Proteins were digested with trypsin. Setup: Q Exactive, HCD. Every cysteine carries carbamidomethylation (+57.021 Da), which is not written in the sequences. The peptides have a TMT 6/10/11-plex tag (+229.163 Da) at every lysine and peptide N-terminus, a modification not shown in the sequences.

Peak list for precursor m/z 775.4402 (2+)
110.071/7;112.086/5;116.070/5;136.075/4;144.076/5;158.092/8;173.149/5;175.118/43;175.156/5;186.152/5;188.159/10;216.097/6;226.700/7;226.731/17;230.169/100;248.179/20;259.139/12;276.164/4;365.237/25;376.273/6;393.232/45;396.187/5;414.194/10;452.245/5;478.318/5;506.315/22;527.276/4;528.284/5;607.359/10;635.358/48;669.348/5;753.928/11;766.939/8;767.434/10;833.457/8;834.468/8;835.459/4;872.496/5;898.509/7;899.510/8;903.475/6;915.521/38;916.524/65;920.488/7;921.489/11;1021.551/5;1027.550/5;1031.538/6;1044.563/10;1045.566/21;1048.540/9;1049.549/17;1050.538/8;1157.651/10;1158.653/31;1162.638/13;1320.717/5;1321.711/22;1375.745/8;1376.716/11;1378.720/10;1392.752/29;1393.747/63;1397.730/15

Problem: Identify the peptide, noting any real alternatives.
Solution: YLEPTSQLLTR, probability 99%

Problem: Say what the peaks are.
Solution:
m/z 112.086: immonium R-NH3
m/z 136.075: immonium Y
m/z 158.092: y1-NH3
m/z 175.118: y1
m/z 230.169: cleaved tag
m/z 259.139: y2-NH3
m/z 276.164: y2
m/z 365.237: a1
m/z 393.232: b1
m/z 414.194: internal PTSQ
m/z 478.318: a2
m/z 506.315: b2
m/z 527.276: internal PTSQL
m/z 607.359: a3
m/z 635.358: b3
m/z 833.457: b5
m/z 834.468: b5 M+1
m/z 835.459: b5 M+2
m/z 915.521: y8
m/z 920.488: b6
m/z 1044.563: y9
m/z 1048.540: b7
m/z 1157.651: y10

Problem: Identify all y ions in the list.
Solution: y1, y2, y8, y9 and y10.

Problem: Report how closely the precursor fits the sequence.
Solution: The m/z calculates to 775.4430, so the error is -3.6 ppm.

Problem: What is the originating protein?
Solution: Translocase of chloroplast 159, chloroplastic (TOC159, O81283), residues 1249 to 1259; the same sequence is also encoded elsewhere (other genes: 4).

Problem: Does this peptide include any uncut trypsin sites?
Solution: No missed cleavages.